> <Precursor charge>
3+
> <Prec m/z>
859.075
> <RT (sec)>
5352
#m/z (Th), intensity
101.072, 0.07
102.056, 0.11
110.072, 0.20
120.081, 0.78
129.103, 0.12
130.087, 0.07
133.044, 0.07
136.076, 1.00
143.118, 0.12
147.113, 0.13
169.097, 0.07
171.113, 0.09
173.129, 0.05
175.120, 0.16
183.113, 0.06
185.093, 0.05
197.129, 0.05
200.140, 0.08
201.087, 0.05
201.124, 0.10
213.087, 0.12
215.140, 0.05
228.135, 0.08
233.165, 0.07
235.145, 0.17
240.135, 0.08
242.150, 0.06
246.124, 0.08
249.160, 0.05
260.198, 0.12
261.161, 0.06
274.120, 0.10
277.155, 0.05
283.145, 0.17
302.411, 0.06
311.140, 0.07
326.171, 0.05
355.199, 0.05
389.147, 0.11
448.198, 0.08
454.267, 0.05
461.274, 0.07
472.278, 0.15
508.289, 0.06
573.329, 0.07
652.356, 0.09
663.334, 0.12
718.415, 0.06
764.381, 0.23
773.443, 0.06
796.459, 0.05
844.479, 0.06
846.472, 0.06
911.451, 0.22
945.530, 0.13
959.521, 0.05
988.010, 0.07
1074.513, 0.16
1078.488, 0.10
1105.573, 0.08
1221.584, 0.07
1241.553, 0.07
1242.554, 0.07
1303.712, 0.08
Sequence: FYHIGTTEEYLFYFTSDNSLK [99%]
Calculated monoisotopic mass: 2574.1955 Da | Share of listed intensity explained: 63% | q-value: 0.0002 | Protein: Fucose-1-phosphate guanylyltransferase (FPGT, O14772) | Location: 369-389 | Organism: Homo sapiens | Order not shown by the fragments: F1-Y2, I4-E9, S16-D17, N18-S19
Annotated peaks: 102.06 -> imm. E, 110.07 -> imm. H, 120.08 -> imm. F, 129.10 -> y1-H2O, 130.09 -> y1-NH3, 136.08 -> imm. Y, 143.12 -> int. IG-CO, 147.11 -> y1, 171.11 -> int. IG, 173.13 -> int. SL-CO, 183.11 -> int. SL-H2O, 201.12 -> int. SL, 233.17 -> int. LF-CO, 249.16 -> int. YL-CO, 260.20 -> y2, 261.16 -> int. LF, 277.16 -> int. YL, 283.15 -> a2, 311.14 -> b2, 448.20 -> b3, 461.27 -> y4, 663.33 -> y6, 764.38 -> y7, 911.45 -> y8, 1074.51 -> y9, 1078.49 -> b9, 1221.58 -> y10, 1241.55 -> b10, 1242.55 -> b10+i

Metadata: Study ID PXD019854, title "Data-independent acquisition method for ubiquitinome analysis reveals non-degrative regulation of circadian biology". The sample was prepared from Homo sapiens. The study develops a data-independent acquisition workflow for antibody-enriched diGly (ubiquitin remnant) peptides and applies it to TNF signaling and the circadian ubiquitinome in human cell lines. Sample conditions: strain: U2OS; material: cells; treatment: MG132 (proteasome inhibitor); dose: 10 µM; time: 4 h; medium: DMEM with 10% fetal bovine serum; extract: diGly (K-ε-GG) antibody enrichment; fraction: pool P1. Enzyme: trypsin. Setup: Q Exactive, HCD.